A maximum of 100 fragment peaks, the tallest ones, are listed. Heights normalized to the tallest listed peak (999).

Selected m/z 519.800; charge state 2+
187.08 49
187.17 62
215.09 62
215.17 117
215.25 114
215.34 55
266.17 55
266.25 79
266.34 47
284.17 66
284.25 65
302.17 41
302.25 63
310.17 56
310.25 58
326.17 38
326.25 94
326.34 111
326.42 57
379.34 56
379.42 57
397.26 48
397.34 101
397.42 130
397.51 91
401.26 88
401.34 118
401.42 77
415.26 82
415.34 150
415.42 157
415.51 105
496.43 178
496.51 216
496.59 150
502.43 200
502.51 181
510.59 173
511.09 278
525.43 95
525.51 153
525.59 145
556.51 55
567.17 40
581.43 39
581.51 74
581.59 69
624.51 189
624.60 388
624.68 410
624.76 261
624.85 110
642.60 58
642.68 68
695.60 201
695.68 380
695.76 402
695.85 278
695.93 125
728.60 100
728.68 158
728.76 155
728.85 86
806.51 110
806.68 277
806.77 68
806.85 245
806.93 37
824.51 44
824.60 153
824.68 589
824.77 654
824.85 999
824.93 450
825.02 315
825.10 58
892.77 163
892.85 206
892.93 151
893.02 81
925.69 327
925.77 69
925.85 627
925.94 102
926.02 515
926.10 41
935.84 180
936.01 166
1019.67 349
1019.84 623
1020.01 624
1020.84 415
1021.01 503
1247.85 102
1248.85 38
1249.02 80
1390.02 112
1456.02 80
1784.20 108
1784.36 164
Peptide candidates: {"ITEAVGAIHK": "90%"}
Calculated monoisotopic mass: 1037.5869 Da
Explained intensity: 24%
Cleavages seen: 8 of 9
Protein: Ribosome-recycling factor (frr, P61306)
Protein positions: 75-84
Neutral mass: 1037.585 Da
Peaks accounted for:
284.25 → y2
525.51 → y5
624.68 → y6
695.76 → y7
824.85 → y8
925.85 → y9
215.25 → b2
415.42 → b4
642.68 → b7
892.85 → b9
266.34 → y2-18
379.42 → y3-18
806.68 → y8-18
326.34 → b3-18
496.51 → b5-18
397.34 → y3 or b4-18
511.09 → precursor-18^2

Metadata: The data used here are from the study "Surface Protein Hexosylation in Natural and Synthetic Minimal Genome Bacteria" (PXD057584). Species listed for the study: Mycoplasmoides genitalium G37 and Mycoplasma mycoides subsp. capri str. GM12. Experimental condition: strain: JCVI-Syn3A; material: membrane-enriched cell fraction; genotype: synthetic minimal genome; medium: SP4 medium with 3 mg/mL maltose; time: stationary phase; extract: trypsin/Lys-C digest, C18 cleanup. Proteolysis was carried out with trypsin. Analysis was carried out on LTQ Orbitrap Velos Pro. Fragment m/z values are accurate only to about 0.5.